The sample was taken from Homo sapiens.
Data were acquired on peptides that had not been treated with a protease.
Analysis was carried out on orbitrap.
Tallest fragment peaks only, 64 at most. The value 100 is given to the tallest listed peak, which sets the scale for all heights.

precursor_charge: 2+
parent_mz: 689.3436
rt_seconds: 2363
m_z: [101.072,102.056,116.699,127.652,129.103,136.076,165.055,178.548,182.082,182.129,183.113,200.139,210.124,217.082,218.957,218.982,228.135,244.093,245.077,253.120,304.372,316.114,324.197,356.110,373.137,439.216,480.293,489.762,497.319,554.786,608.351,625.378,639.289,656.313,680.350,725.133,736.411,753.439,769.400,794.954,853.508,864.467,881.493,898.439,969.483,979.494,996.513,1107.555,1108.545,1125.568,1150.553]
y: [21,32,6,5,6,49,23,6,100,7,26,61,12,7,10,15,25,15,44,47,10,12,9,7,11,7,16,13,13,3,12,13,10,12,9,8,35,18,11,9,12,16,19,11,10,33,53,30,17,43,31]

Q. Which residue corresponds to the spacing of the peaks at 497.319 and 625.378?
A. The interval measures 128.059 and matches glutamine (Q), residue mass 128.059.

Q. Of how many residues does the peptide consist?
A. Number of residues: 11.

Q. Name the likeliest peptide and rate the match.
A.
* QVLRQQQDEAY | firm, 99%

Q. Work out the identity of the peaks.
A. y1 182.082; y2 253.120; y9 1150.553; b2 228.135; b4 497.319; b5 625.378; b6 753.439; b7 881.493; b8 996.513; b9 1125.568; b2-H2O 210.124; b3-NH3 324.197; b4-NH3 480.293; b5-NH3 608.351; b6-NH3 736.411; b7-NH3 864.467; b8-NH3 979.494; b8-H2O(2+) 489.762; b9-H2O 1107.555; b9-NH3 1108.545; a1 101.072; a2 200.139; a7 853.508; int DE-CO 217.082; int QD 244.093; int DE 245.077; int DEA 316.114; int QDE 373.137; immonium E 102.056; immonium Y 136.076

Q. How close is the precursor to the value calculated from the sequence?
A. The expected m/z is 689.3415, making the error +3.1 ppm.

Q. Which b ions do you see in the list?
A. b2, b4, b5, b6, b7, b8 and b9.

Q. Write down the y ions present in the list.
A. y1, y2 and y9.